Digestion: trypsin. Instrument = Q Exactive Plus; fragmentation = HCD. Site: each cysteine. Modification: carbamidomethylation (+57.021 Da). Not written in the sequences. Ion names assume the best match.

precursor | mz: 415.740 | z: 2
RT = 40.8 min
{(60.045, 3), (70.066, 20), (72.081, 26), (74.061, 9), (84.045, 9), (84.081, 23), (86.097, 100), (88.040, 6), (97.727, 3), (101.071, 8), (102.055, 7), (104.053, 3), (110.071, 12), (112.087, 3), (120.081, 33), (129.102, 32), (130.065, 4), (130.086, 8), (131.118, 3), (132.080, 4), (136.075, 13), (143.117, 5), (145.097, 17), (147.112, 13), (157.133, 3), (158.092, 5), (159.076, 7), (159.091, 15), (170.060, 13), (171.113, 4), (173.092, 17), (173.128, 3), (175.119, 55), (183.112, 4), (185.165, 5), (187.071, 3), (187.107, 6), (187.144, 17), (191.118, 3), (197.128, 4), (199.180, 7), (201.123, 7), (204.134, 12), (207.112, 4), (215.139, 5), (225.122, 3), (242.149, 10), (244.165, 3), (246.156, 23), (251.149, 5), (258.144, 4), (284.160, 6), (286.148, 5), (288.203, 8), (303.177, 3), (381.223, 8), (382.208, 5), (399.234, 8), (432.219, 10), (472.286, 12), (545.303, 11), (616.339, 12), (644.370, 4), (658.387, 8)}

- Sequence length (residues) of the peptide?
  It has 8 residues.

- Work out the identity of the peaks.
  74.061 -> a1, 86.097 -> Imm-L/I, 88.040 -> Imm-D, 112.087 -> Imm-R-NH3, 145.097 -> a2, 158.092 -> y1-NH3, 173.092 -> b2, 175.119 -> y1, 246.156 -> y2, 432.219 -> y4, 545.303 -> y5, 658.387 -> y6

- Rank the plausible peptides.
  TALLADAR
Reliability: confident, 99%
Other contenders: none in contention

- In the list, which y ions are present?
  y1, y2, y4, y5 and y6.